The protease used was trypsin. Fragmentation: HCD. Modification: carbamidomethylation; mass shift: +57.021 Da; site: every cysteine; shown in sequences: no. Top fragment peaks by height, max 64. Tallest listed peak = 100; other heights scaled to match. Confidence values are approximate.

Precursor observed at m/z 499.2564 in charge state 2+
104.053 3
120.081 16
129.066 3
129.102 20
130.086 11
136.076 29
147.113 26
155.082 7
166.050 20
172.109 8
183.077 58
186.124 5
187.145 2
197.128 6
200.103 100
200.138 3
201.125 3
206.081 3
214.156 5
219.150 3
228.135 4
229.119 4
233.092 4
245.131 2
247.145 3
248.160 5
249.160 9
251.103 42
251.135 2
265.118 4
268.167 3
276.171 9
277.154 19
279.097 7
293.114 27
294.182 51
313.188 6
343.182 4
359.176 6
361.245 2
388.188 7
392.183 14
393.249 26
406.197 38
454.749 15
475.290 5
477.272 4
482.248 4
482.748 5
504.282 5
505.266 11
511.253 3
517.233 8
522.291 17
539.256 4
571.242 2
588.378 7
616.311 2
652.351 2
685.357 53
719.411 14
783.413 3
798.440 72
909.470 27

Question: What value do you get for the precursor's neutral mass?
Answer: 996.498 Da, obtained as 2 × (m/z − 1.00728).

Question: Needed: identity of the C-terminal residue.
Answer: Lysine, symbol K.

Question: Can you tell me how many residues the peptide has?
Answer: It has 8 residues.

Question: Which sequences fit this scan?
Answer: DYMINLTK
How sure: confident

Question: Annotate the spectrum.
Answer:
immonium M	104.053
y1-H2O	129.102
y1-NH3	130.086
immonium Y	136.076
y1	147.113
y2	248.160
a2	251.103
b2	279.097
y3	361.245
y4	475.290
y5	588.378
y6	719.411
Probably mixed in: AQIYEVFK, 2+, precursor 499.27. Ions: b2 200.103, y2 294.182, b3 313.188, y3 393.249, y4 522.291, y5 685.357, y6 798.440